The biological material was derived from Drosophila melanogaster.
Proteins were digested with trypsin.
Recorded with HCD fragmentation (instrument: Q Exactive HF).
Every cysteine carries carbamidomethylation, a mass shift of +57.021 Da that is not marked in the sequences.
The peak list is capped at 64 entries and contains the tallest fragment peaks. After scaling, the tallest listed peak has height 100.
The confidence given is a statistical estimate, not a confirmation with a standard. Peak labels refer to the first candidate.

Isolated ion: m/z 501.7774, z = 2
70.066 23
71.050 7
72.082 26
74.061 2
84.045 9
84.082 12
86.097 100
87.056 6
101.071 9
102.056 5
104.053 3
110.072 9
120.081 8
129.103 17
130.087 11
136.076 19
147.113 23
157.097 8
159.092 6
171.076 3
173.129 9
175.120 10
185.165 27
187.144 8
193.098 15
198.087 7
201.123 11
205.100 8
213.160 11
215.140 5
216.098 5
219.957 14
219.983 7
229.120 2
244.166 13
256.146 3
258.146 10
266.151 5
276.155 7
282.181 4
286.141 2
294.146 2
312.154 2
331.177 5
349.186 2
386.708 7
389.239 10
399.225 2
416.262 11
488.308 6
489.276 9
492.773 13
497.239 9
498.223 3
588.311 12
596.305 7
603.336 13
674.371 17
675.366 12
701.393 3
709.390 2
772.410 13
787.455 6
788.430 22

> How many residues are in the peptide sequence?
Residue count: 9.

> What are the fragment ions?
L/I immonium at 86.097; V immonium at 72.082; y1 at 147.113; y6 at 674.371; y1-H2O at 129.103; p-H2O++ at 492.773; y5 at 603.336; K-NH3 immonium at 84.082; y1-NH3 at 130.087; int(SL) at 201.123; y2-H2O at 258.146; y3 at 389.239; E-H2O immonium at 84.045; a1 at 101.071; int(SL-CO) at 173.129; b5-H2O at 497.239; y2 at 276.155; b2-H2O at 198.087; b6-H2O at 596.305; y7 at 787.455; y4 at 488.308; E immonium at 102.056; b2 at 216.098; b5-NH3 at 498.223; int(LADV) at 399.225; b3-NH3 at 312.154; b7-H2O at 709.390; int(ADV) at 286.141

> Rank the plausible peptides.
- QSLADVLEK [99%]
Probable second peptide in the scan: VLSIGDGIAR/2 at m/z 500.79, with y1 at 175.120; b2 at 213.160; y4 at 416.262; y6 at 588.311; y7 at 701.393; y8 at 788.430